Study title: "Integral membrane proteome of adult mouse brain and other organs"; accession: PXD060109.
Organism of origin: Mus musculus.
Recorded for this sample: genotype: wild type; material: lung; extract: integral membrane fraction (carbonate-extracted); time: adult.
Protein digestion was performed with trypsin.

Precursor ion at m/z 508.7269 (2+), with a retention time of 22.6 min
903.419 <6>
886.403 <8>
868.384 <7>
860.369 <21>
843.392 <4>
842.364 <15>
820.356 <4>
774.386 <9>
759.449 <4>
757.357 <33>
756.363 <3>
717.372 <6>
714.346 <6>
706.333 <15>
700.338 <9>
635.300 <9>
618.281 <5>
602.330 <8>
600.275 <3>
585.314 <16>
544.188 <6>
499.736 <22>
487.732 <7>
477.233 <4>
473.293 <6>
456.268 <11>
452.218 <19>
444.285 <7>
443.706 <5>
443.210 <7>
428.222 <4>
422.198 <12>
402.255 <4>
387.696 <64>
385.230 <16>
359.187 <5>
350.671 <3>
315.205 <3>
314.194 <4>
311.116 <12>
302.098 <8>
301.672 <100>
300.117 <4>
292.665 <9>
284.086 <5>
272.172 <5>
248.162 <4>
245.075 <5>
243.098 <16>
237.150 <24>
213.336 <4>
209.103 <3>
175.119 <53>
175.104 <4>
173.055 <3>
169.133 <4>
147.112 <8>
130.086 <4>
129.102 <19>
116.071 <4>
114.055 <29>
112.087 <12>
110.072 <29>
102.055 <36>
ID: (ac)-MHASASQDK (prob. 90%)
Calculated mass: 1015.4393 Da
Mass error: -0.0 ppm
Explained intensity: 14%
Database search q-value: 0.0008
Species: Mus musculus
Stretches of unproven order: S4-A5, S6-D8
Matched peaks:
903.419 <6> = ?
886.403 <8> = ?
868.384 <7> = ?
860.369 <21> = ?
843.392 <4> = y8
842.364 <15> = ?
820.356 <4> = ?
774.386 <9> = ?
759.449 <4> = ?
757.357 <33> = ?
756.363 <3> = ?
717.372 <6> = ?
714.346 <6> = ?
706.333 <15> = y7
700.338 <9> = ?
635.300 <9> = y6
618.281 <5> = ?
602.330 <8> = ?
600.275 <3> = ?
585.314 <16> = ?
544.188 <6> = ?
499.736 <22> = ?
487.732 <7> = ?
477.233 <4> = y4
473.293 <6> = ?
456.268 <11> = ?
452.218 <19> = ?
444.285 <7> = ?
443.706 <5> = ?
443.210 <7> = ?
428.222 <4> = ?
422.198 <12> = y8²⁺
402.255 <4> = ?
387.696 <64> = ?
385.230 <16> = ?
359.187 <5> = ?
350.671 <3> = ?
315.205 <3> = ?
314.194 <4> = ?
311.116 <12> = b2
302.098 <8> = ?
301.672 <100> = ?
300.117 <4> = ?
292.665 <9> = ?
284.086 <5> = ?
272.172 <5> = ?
248.162 <4> = ?
245.075 <5> = ?
243.098 <16> = ?
237.150 <24> = ?
213.336 <4> = ?
209.103 <3> = ?
175.119 <53> = ?
175.104 <4> = ?
173.055 <3> = ?
169.133 <4> = ?
147.112 <8> = y1
130.086 <4> = y1-NH3
129.102 <19> = y1-H2O
116.071 <4> = ?
114.055 <29> = ?
112.087 <12> = ?
110.072 <29> = Imm-H
102.055 <36> = ?